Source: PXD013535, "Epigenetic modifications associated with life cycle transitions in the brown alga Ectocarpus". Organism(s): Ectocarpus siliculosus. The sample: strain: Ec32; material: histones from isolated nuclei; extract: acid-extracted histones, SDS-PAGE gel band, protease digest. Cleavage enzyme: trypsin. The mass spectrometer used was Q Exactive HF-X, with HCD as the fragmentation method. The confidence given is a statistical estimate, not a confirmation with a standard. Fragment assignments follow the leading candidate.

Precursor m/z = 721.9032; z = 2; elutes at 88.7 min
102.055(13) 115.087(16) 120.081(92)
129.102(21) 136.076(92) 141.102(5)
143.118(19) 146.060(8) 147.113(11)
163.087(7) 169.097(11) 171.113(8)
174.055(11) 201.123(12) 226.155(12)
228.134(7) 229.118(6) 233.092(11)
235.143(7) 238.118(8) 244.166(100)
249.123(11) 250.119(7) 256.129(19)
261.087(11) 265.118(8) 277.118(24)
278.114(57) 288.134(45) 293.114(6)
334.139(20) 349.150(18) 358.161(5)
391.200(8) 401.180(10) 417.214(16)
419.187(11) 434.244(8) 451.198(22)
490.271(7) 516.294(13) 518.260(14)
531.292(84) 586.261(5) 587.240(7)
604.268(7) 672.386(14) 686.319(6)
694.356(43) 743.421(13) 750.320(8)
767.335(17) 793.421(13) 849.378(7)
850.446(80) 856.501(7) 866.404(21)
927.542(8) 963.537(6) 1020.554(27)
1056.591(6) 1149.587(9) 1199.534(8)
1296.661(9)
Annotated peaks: {"516.294": "y4+", "672.386": "y6+", "743.421": "y7+", "856.501": "y8+", "927.542": "y9+", "1056.591": "y10+", "256.129": "b3-H2O+", "102.055": "Imm-E", "120.081": "Imm-F"}
Call: SSVLEALAGVPFPR
Posterior probability: 90%
Modified residues: none
Chemical formula: C66H107N17O19
Bond coverage: 6 of 13
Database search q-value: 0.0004
From protein: Mx2, Mx-like dynamin-related GTPase (Mx2, D8LCF6)
Location: 71-84
Protein's organism: Ectocarpus siliculosus
Measured neutral mass: 1441.792 Da
Order not shown by the fragments: S1-L4, G9-V10, P11-R14